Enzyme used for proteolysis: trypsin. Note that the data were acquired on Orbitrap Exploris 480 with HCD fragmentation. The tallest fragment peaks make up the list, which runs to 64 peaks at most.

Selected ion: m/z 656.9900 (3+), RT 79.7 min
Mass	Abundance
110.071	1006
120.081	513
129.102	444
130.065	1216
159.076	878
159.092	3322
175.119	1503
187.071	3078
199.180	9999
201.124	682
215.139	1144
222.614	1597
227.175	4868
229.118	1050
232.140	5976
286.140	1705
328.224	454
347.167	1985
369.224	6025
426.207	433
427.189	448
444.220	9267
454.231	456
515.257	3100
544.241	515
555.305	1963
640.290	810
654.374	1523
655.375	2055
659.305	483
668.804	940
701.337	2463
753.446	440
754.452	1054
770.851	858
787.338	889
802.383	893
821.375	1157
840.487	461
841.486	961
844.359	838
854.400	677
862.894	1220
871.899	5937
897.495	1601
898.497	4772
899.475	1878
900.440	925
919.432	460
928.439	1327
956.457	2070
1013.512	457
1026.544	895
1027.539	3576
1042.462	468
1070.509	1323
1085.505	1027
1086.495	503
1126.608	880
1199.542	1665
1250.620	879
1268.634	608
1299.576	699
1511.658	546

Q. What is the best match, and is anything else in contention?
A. {"ILTTGFHNEGPTWAPN(deam)GR": "very high"}

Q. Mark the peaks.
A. a2 (199.180); y4 (444.220); y2 (232.140); y16++ (871.899); b2 (227.175); imm(W) (159.092); y5 (515.257); internal-EG (187.071); y6 (701.337); y9 (956.457); y3 (347.167); y11 (1199.542); y4++ (222.614); y1 (175.119); y17++ (928.439); y16-H2O++ (862.894); y15++ (821.375); internal-LT (215.139); y10 (1085.505); imm(H) (110.071); y12++ (668.804); y7 (802.383); b12-H2O (1250.620); internal-TG (159.076); y14++ (770.851); b12 (1268.634); imm(F) (120.081); y17-H2O++ (919.432); b9 (1013.512); b3 (328.224); y4-NH3 (427.189); y4-H2O (426.207)